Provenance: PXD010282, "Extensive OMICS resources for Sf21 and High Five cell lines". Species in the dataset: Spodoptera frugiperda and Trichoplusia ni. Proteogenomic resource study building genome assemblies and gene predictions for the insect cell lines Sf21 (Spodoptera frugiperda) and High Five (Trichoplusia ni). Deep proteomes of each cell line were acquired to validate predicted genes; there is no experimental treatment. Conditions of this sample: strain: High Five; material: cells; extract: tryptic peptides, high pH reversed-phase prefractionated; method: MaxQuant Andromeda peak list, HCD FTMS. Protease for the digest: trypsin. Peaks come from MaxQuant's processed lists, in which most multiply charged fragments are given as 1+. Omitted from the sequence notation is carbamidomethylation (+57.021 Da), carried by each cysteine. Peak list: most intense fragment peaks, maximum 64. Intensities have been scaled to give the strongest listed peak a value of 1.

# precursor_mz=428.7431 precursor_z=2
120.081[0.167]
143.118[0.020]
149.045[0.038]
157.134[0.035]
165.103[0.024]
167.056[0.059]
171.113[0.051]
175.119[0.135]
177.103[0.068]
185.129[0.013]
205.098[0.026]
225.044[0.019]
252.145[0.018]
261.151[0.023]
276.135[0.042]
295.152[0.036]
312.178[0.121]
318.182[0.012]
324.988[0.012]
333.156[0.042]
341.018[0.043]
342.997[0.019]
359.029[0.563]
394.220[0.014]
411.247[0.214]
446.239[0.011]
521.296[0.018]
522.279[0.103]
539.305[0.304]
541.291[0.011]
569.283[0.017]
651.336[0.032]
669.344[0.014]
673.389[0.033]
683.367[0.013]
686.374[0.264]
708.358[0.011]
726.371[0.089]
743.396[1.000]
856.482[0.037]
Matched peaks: 175.119 -> y1, 312.178 -> y2, 411.247 -> y3, 539.305 -> y4, 686.374 -> y5, 743.396 -> y6, 171.113 -> b2, 318.182 -> b3, 446.239 -> b4, 295.152 -> y2-NH3, 394.220 -> y3-NH3, 521.296 -> y4-H2O, 522.279 -> y4-NH3, 669.344 -> y5-NH3, 726.371 -> y6-NH3, 143.118 -> a2, 856.482 -> precursor, 177.103 -> int. GF-CO, 205.098 -> int. GF, 276.135 -> int. FQ, 333.156 -> int. GFQ, 120.081 -> imm(F)
Ranking: {"IGFQVHR": "99%"}
Mods: none | Mass error: +0.1 ppm | Share of listed intensity explained: 74% | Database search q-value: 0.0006 | Precursor neutral mass: 855.472 Da